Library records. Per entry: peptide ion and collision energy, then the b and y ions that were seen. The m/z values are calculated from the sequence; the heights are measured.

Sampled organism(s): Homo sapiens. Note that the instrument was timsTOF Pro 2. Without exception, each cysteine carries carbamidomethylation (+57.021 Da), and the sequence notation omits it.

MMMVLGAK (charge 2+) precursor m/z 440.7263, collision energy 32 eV
218.150   0.28 "y2"
263.088   0.32 "b2"
275.171   0.31 "y3"
388.255   1.00 "y4"
394.129   0.20 "b3"
487.324   0.18 "y5"
618.364   0.30 "y6"
749.405   0.04 "y7"

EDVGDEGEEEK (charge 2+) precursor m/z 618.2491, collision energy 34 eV
245.077   0.87 "b2"
276.155   0.19 "y2"
401.167   0.48 "b4"
405.198   1.00 "y3"
591.262   0.51 "y5"
702.258   0.25 "b7"
720.305   0.68 "y6"
835.332   0.66 "y7"
892.353   0.83 "y8"
991.421   0.64 "y9"
1106.448   0.37 "y10"

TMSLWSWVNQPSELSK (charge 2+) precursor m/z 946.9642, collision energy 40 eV
233.095   1.00 "b2"
320.127   0.54 "b3"
347.229   0.45 "y3"
433.212   0.59 "b4"
619.291   0.79 "b5"
660.356   0.73 "y6"
706.323   0.71 "b6"
788.415   0.58 "y7"
902.458   0.36 "y8"
991.471   0.49 "b8"
1001.526   0.46 "y9"
1105.514   0.09 "b9"
1187.605   0.63 "y10"
1233.572   0.29 "b10"
1274.638   0.40 "y11"
1460.717   0.29 "y12"
1573.801   0.19 "y13"

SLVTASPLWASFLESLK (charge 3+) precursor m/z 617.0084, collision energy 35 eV
347.229   0.85 "y3"
401.239   0.65 "b4"
472.277   0.77 "b5"
476.271   0.77 "y4"
559.309   0.66 "b6"
589.356   1.00 "y5"
656.361   0.35 "b7"
736.424   0.11 "y6"
823.456   0.66 "y7"
894.493   0.80 "y8"
1193.656   0.26 "y10"
1290.709   0.29 "y11"

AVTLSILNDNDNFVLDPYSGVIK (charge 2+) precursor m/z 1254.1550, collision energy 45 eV
472.277   0.30 "b5"
585.361   0.90 "b6"
698.445   0.43 "b7"
763.435   0.65 "y7"
812.488   0.42 "b8"
878.462   1.00 "y8"
927.515   0.40 "b9"
991.546   0.51 "y9"
1090.614   0.32 "y10"
1351.726   0.14 "y12"
1516.764   0.41 "b14"
1629.848   0.34 "b15"

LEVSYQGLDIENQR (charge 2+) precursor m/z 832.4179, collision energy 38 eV
243.134   0.70 "b2"
342.202   0.42 "b3"
417.220   0.59 "y3"
429.234   0.48 "b4"
592.298   0.71 "b5"
659.347   0.32 "y5"
720.356   0.44 "b6"
774.374   0.91 "y6"
777.378   0.59 "b7"
887.458   0.40 "y7"
944.480   0.09 "y8"
1005.489   0.32 "b9"
1072.538   0.12 "y9"
1118.573   0.49 "b10"
1235.601   1.00 "y10"
1322.634   0.35 "y11"

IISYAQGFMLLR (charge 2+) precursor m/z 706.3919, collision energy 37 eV
227.175   0.16 "b2"
288.203   0.22 "y2"
314.207   0.33 "b3"
401.287   0.09 "y3"
477.271   0.12 "b4"
532.328   0.03 "y4"
548.308   0.13 "b5"
676.366   0.02 "b6"
679.396   0.20 "y5"
736.417   0.48 "y6"
864.476   1.00 "y7"
935.513   0.36 "y8"
1098.576   0.38 "y9"
1185.609   0.39 "y10"
1298.693   0.08 "y11"

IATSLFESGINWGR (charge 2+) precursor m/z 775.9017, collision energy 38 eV
232.140   0.54 "y2"
286.176   0.74 "b3"
373.208   0.98 "b4"
418.220   0.22 "y3"
486.292   0.46 "b5"
532.263   0.77 "y4"
702.368   0.80 "y6"
762.403   0.28 "b7"
789.400   1.00 "y7"
906.457   0.11 "b9"
918.443   0.75 "y8"
1065.511   0.41 "y9"
1133.584   0.51 "b11"
1178.595   0.45 "y10"
1265.627   0.73 "y11"
1366.675   0.09 "y12"

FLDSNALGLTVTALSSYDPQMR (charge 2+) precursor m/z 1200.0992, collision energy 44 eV
463.219   0.82 "b4"
531.271   0.49 "y4"
646.298   1.00 "y5"
648.299   0.59 "b6"
761.383   0.60 "b7"
809.361   0.47 "y6"
818.404   0.72 "b8"
896.393   0.62 "y7"
931.488   0.82 "b9"
983.425   0.83 "y8"
1096.509   0.41 "y9"
1131.604   0.49 "b11"
1167.546   0.33 "y10"
1268.594   0.12 "y11"
1303.689   0.78 "b13"
1367.662   0.51 "y12"
1416.773   0.49 "b14"
1468.710   0.58 "y13"
1638.816   0.29 "y15"

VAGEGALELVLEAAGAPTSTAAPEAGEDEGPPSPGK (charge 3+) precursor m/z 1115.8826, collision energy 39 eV
301.187   0.47 "y3"
485.235   0.26 "b6"
639.346   0.53 "y7"
683.810   0.62 "y14++"
727.362   0.27 "b8"
805.371   0.27 "y17++"
840.446   0.21 "b9"
939.515   0.19 "b10"
947.937   0.34 "y20++"
1011.966   0.33 "y22++"
1052.599   0.08 "b11"
1069.480   0.32 "y11"
1083.003   0.36 "y24++"
1140.517   0.17 "y12"
1252.678   0.25 "b13"
1253.601   1.00 "y27++"
1323.715   0.19 "b14"
1366.612   0.17 "y14"
1380.737   0.30 "b15"
1451.774   0.17 "b16"

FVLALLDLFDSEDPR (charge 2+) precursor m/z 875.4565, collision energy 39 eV
247.144   0.61 "b2"
272.172   0.58 "y2"
360.228   1.00 "b3"
431.265   0.89 "b4"
516.241   0.67 "y4"
544.349   0.60 "b5"
603.273   0.28 "y5"
657.433   0.34 "b6"
718.300   0.40 "y6"
772.460   0.34 "b7"
865.369   0.39 "y7"
885.544   0.32 "b8"
978.453   0.33 "y8"
1093.480   0.69 "y9"
1206.564   0.17 "y10"
1234.672   0.17 "b11"
1319.648   0.37 "y11"
1390.685   0.17 "y12"

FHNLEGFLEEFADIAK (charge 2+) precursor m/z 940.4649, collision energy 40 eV
285.135   1.00 "b2"
331.234   1.00 "y3"
446.261   0.62 "y4"
512.262   0.92 "b4"
641.304   0.86 "b5"
664.366   0.73 "y6"
698.326   0.90 "b6"
845.394   0.84 "b7"
1087.521   0.95 "b9"
1182.604   0.44 "y10"
1216.563   0.40 "b10"
1481.752   0.16 "y13"
1595.795   0.43 "y14"

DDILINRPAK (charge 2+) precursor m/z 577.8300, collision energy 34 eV
231.061   0.13 "b2"
315.203   0.49 "y3"
344.145   0.30 "b3"
457.229   0.42 "b4"
471.304   0.27 "y4"
585.347   0.62 "y5"
698.431   0.41 "y6"
811.515   1.00 "y7"
840.457   0.11 "b7"
924.599   0.06 "y8"

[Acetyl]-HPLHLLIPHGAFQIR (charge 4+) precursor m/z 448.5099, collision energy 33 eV
288.203   0.52 "y2"
320.682   1.00 "b5++"
579.333   0.53 "b10++"
634.367   0.41 "y5"
640.357   0.33 "b5"